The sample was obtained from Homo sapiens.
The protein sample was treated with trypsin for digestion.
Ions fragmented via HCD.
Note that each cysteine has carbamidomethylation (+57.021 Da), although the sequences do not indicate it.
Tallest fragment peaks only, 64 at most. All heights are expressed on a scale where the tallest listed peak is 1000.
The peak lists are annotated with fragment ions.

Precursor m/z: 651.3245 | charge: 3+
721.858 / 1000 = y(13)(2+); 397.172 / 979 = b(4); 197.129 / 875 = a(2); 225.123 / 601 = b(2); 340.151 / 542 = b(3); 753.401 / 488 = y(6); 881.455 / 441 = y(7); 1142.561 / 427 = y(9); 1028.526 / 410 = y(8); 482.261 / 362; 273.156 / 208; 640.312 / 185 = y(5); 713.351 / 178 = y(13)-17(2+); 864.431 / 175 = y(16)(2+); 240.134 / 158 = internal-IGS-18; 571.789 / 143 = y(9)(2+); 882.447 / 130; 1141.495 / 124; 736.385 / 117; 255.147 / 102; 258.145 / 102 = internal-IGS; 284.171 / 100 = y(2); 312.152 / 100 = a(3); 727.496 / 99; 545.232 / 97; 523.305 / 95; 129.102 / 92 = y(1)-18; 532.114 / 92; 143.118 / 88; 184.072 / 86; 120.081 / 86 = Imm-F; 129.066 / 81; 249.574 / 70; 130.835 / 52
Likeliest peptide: [-17.0265]-QIDGIGSGVNFQLNNQHK [99%]
Elemental formula: C84H130N26O28 | Mass error: -1.6 ppm | Intensity explained: 80% | Backbone bonds with an ion: 10 of 17 | Protein: F-box only protein 4 (FBXO4, Q9UKT5) | Order taken from the database: Q1-I2, G6-V9, N14-Q16, H17-K18